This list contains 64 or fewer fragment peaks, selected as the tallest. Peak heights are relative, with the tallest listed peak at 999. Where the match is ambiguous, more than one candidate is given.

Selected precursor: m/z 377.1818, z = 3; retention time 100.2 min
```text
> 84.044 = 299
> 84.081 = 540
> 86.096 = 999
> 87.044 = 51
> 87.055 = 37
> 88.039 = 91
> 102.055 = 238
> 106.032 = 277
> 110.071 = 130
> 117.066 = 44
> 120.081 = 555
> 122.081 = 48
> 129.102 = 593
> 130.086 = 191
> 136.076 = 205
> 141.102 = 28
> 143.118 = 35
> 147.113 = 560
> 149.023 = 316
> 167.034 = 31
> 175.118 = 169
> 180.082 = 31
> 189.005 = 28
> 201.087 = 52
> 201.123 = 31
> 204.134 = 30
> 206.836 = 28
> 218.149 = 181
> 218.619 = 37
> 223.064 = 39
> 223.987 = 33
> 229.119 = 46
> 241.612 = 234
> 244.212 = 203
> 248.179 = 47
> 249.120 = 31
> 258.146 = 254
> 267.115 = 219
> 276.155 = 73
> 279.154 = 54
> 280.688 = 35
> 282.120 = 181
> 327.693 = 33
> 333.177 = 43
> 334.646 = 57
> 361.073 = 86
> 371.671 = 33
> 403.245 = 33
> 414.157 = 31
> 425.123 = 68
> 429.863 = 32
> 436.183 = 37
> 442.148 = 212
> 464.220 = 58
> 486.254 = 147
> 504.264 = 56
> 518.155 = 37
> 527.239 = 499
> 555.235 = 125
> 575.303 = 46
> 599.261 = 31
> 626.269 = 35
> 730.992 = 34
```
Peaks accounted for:
* 147.11 = y1 +K
* 276.16 = y2 +E
* 504.26 = y4 +EV
* 575.30 = y5 +A
* 282.12 = b2 +[Carbamidomethyl]-SH
* 442.15 = b3 +C[Carbamidomethyl]
* 555.24 = b4 +I
* 626.27 = b5 +A
* 129.10 = y1-H2O
* 130.09 = y1-NH3
* 258.15 = y2-H2O
* 486.25 = y4-H2O
* 279.15 = y5-H2O²⁺
* 117.07 = a1
* 414.16 = a3
* 527.24 = a4
* 84.04 = imm(E-H2O)
* 84.08 = imm(K-NH3)
* 86.10 = imm(L/I)
* 102.06 = imm(E)
* 110.07 = imm(H)
Putative IDs:
1) [Carbamidomethyl]-SHC[Carbamidomethyl]IAEVEK (0.45)
2) SH[Carbamidomethyl]C[Carbamidomethyl]IAEVEK (0.30)
Observed mass: 1128.524 Da

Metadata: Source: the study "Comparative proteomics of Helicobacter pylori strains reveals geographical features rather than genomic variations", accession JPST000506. Sample details: organism: Helicobacter pylori. enzyme=trypsin.